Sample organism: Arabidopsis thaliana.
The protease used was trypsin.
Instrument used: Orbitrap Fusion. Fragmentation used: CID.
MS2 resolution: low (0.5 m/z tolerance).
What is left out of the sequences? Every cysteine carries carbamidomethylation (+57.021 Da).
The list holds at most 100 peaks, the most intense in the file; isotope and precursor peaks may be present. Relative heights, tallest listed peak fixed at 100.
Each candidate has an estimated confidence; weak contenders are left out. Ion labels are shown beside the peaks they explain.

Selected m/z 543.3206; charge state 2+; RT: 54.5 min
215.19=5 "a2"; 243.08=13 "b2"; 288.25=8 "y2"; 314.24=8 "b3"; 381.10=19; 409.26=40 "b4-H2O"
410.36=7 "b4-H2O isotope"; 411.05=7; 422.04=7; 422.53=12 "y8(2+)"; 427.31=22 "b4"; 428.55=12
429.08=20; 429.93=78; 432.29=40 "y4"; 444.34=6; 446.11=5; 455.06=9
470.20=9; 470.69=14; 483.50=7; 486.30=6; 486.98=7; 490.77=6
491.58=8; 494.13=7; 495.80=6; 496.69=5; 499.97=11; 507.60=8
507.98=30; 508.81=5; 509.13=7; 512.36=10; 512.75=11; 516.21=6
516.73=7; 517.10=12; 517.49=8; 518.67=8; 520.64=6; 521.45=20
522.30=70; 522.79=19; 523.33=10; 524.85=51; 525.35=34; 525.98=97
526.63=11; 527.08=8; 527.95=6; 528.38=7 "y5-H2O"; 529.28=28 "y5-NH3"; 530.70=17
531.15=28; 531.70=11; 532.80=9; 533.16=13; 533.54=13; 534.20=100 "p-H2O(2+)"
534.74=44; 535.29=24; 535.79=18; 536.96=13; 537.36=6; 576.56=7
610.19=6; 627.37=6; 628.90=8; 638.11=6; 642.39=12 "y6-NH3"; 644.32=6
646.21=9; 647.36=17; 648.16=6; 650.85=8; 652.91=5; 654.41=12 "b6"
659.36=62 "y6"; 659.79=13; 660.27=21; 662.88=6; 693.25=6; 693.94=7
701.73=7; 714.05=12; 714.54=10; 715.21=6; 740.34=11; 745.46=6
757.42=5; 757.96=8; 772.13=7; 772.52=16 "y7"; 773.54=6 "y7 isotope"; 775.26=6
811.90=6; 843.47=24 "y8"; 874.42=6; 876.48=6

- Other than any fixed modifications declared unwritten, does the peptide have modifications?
  No, none.

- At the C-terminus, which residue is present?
  R, arginine.

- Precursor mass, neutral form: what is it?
  1084.627 Da, which is the difference m/z − 1.00728 multiplied by 2.

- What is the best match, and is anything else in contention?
  ELALLNGSLR 99%